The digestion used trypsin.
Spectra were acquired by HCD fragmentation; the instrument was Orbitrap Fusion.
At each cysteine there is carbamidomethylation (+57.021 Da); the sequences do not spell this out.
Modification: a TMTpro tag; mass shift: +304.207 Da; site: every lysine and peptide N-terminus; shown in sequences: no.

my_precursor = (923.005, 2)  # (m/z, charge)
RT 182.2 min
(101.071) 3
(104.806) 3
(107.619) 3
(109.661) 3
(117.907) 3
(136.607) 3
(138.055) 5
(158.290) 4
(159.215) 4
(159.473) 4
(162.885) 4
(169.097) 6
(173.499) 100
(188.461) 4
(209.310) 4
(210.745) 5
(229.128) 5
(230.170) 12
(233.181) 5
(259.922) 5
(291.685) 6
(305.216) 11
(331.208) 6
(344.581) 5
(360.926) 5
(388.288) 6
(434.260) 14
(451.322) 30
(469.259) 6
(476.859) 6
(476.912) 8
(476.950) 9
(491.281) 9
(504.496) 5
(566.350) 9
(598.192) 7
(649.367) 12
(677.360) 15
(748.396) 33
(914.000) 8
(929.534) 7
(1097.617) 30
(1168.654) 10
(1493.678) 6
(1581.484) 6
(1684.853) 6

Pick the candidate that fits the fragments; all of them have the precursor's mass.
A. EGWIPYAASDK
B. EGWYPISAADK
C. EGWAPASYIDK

C
Counting the matched b and y ions gives 6 for A, 6 for B and 9 for C.

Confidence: almost certain, 99%
Annotation: 451.32 y_1, 566.35 y_2, 929.53 y_5, 1097.62 y_7, 1168.65 y_8, 434.26 b_1, 491.28 b_2, 677.36 b_3, 748.40 b_4, 649.37 a_3, 914.00 prec-H2O^2, 305.22 whole tag